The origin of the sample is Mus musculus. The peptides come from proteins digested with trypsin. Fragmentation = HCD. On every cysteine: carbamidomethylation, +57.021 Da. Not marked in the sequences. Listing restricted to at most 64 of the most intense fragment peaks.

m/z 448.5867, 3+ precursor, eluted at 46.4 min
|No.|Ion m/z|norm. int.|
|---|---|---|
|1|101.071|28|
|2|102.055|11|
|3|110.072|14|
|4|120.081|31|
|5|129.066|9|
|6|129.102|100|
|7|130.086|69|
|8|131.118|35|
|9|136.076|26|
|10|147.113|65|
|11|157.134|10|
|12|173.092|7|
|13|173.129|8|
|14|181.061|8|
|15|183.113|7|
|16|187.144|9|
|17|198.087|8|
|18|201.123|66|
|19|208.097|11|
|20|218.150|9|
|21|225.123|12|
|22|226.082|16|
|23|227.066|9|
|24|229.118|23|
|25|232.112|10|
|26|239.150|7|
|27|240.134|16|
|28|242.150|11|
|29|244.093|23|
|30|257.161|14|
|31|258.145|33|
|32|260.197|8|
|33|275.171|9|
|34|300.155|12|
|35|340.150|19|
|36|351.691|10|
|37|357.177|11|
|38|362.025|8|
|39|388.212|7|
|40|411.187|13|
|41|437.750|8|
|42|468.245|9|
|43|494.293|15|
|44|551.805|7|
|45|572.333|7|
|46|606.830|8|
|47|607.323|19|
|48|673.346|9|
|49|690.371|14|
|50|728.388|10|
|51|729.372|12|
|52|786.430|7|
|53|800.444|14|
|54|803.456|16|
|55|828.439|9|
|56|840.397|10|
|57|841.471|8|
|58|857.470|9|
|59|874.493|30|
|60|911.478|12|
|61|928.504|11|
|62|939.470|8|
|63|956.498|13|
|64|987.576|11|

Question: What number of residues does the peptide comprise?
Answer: Peptide length = 11 residues.

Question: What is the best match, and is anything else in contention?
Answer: IQDLAIRCVQK
Confidence in the match: 99%
Other contenders: n/a

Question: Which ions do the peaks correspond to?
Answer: imm. Q (101.071), y1-H2O (129.102), y1-NH3 (130.086), y1 (147.113), b2-NH3 (225.123), b2 (242.150), y2-H2O (257.161), y2-NH3 (258.145), y2 (275.171), internal DLA (300.155), b3-NH3 (340.150), b3 (357.177), y7(2+) (437.750), y8(2+) (494.293), y9(2+) (551.805), y10-H2O(2+) (606.830), y10-NH3(2+) (607.323), y5-NH3 (673.346), y5 (690.371), y6-NH3 (786.430), y6 (803.456), y7-NH3 (857.470), y7 (874.493), y8 (987.576)

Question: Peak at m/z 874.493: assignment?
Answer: The peak at m/z 874.493 is assigned to y7, which represents the last 7 residues (AIRCVQK), charge 1+.

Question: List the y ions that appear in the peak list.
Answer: y1, y2, y5, y6, y7, y8 and y9.

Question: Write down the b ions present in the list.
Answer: b2 and b3.

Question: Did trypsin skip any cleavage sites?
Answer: 1 altogether: after R7.